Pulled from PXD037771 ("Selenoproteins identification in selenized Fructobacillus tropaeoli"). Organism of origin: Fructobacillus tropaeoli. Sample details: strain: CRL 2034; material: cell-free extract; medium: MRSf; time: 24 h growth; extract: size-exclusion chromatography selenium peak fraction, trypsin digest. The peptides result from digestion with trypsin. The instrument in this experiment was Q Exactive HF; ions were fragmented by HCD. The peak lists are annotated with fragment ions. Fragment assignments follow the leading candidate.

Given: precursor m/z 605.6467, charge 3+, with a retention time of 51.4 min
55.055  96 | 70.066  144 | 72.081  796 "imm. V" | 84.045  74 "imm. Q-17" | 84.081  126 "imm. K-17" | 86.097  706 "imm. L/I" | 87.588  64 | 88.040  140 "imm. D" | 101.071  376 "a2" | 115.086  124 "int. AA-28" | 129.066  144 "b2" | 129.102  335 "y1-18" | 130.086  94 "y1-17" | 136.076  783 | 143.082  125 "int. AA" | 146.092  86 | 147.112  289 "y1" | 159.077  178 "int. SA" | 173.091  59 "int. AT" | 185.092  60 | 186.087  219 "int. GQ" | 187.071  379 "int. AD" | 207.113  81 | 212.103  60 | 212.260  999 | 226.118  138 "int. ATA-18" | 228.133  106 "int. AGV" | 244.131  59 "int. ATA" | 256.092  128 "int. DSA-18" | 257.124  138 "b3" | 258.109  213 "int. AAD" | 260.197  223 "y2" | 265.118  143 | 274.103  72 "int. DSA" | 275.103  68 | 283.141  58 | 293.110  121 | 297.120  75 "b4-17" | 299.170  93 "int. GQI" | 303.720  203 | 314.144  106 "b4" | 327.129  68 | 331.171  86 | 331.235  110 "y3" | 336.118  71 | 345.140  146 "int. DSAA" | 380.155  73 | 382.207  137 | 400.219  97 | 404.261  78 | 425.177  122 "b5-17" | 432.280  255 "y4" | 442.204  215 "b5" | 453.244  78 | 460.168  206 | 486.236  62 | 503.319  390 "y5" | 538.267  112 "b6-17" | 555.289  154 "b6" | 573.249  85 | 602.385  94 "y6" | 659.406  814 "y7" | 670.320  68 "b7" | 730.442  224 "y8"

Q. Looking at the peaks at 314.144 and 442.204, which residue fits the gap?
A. The separation is 128.060, consistent with glutamine (Q) at residue mass 128.059.

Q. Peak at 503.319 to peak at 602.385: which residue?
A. Spacing 99.066 -> valine (V), residue mass 99.068.

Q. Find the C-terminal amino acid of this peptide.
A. Lysine, symbol K.

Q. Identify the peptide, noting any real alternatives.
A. AGQGQIDSAADAAGVATALK
Certainty: almost certain, 99%

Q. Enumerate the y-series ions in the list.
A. y1, y2, y3, y4, y5, y6, y7 and y8.

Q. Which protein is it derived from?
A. Exopolysaccharide export protein/domain GumC/Wzc1 (GumC) (R53137_KAKDMLNK_00104, A0ABN9YNG7), residues 3584 to 3603.